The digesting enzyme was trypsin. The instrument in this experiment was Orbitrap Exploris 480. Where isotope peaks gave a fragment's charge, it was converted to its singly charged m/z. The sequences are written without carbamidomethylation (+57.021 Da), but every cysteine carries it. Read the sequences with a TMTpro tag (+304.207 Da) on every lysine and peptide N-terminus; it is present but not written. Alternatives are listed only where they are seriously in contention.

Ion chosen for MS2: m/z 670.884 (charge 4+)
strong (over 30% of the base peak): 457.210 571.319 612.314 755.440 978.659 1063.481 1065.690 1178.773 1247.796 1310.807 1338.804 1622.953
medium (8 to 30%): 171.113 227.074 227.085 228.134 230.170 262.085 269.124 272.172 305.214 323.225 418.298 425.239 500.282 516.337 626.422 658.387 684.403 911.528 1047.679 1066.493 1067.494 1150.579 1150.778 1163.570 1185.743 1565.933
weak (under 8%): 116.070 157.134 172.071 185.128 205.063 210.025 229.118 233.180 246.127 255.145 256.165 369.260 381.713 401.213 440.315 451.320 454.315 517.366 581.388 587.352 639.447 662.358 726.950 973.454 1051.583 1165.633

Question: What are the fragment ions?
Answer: b7 at 1338.80; b5 at 1065.69; y7 at 755.44; b6 at 1178.77; a7 at 1310.81; b4 at 978.66; y5 at 571.32; b11 at 1622.95; y6 at 684.40; y9 at 911.53; b5-H2O at 1047.68; a6 at 1150.78; y4 at 500.28; y2 at 272.17; b10 at 1565.93; internal GGM(+15.99) at 262.09; internal GL at 171.11; whole tag at 305.21; internal IGG at 228.13; b3(2+) at 454.32; internal GM(+15.99) at 205.06; internal ALA at 256.17; y3 at 401.21; y13-CH4SO at 1165.63; internal LA at 185.13; b1(2+) at 369.26; internal LA-CO at 157.13; internal GGG at 172.07; y11-CH4SO at 1051.58; y2-NH3 at 255.15; internal VE at 229.12; y1 at 116.07

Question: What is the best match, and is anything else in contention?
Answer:
1. KGLASLCIGGGM(+15.99)GVALAVERP 0.99

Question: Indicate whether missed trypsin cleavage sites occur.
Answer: n = 1; after K1.